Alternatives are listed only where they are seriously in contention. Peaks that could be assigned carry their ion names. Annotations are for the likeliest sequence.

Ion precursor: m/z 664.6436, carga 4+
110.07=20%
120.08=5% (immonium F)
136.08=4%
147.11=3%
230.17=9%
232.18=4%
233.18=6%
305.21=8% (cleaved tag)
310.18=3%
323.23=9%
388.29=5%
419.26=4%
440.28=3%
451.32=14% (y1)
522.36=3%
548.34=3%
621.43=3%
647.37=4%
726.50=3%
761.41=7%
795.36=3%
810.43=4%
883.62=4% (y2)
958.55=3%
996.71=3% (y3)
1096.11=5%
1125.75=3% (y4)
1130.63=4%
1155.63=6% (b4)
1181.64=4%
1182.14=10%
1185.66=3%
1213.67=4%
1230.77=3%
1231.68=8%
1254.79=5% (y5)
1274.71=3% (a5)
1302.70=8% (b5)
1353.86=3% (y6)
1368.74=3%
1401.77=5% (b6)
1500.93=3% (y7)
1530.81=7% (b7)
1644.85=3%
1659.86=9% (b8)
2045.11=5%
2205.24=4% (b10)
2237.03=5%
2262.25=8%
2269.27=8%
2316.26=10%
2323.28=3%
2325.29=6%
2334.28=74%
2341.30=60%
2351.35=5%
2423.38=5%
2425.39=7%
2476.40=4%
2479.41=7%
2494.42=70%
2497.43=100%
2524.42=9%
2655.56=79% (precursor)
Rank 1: [+304.2071]-C[+57.0215]K[+304.2071]EEFVEEIK[+304.2071]K[+304.2071]
Certainty: 90%
PTMs: a TMTpro tag on the N-terminus, carbamidomethylation on C1, a TMTpro tag on K2, a TMTpro tag on K10 and a TMTpro tag on K11
Monoisotopic mass: 2654.5460 Da
Source protein: Zinc finger MYND domain-containing protein 11 (Zmynd11, F7FKH2)
Measured neutral mass: 2654.545 Da

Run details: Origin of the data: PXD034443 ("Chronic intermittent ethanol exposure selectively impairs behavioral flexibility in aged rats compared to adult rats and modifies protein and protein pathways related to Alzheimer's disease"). Origin (species): Rattus norvegicus. The protein sample was treated with trypsin for digestion. MS/MS acquired on Q Exactive HF.